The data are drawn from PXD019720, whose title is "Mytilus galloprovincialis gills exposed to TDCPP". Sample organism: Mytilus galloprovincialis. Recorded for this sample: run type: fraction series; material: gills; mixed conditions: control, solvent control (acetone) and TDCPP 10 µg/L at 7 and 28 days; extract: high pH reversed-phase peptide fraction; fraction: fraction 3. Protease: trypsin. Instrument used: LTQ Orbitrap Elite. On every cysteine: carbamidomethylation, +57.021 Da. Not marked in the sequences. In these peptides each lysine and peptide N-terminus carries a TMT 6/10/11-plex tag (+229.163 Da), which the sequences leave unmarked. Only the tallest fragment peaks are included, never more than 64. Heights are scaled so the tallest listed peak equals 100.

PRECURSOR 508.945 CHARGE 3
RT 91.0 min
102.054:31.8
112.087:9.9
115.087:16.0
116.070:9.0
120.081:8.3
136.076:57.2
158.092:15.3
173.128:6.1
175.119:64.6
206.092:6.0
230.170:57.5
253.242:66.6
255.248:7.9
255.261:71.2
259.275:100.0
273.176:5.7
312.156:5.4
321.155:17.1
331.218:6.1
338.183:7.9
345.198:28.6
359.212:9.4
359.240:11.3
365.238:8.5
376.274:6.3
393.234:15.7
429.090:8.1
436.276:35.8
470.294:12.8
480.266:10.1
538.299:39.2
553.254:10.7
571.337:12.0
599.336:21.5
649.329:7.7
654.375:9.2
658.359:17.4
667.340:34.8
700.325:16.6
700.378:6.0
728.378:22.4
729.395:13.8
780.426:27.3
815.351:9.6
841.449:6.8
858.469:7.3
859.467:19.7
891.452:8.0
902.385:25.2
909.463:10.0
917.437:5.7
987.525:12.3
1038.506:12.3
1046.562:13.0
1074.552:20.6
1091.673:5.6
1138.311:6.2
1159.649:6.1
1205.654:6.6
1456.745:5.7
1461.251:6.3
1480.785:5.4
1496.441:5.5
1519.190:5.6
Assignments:
175.119 y_1+ +R
338.183 y_2+ +Y
538.299 y_4+ +SL
667.340 y_5+ +E
780.426 y_6+ +L
909.463 y_7+ +E
1038.506 y_8+ +E
331.218 b_1+ +T
987.525 b_6+
1074.552 b_7+ +S
158.092 y_1-NH3+
321.155 y_2-NH3+
649.329 y_5-H2O+
891.452 y_7-H2O+
470.294 b_2-NH3+
599.336 b_3-NH3+
728.378 b_4-NH3+
841.449 b_5-NH3+
1046.562 a_7+
102.054 imm(E)
112.087 imm(R-NH3)
136.076 imm(Y)
230.170 whole tag
Possible peptides:
1. TREELESLYR, confident, 99%
PTMs: only the fixed ones
Elemental formula: C63[13C]4H110N17[15N]O22
Explained intensity: 45%
Bonds covered: 9 of 9
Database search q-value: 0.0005
Measured neutral mass: 1523.813 Da
Residues the ladder does not order: none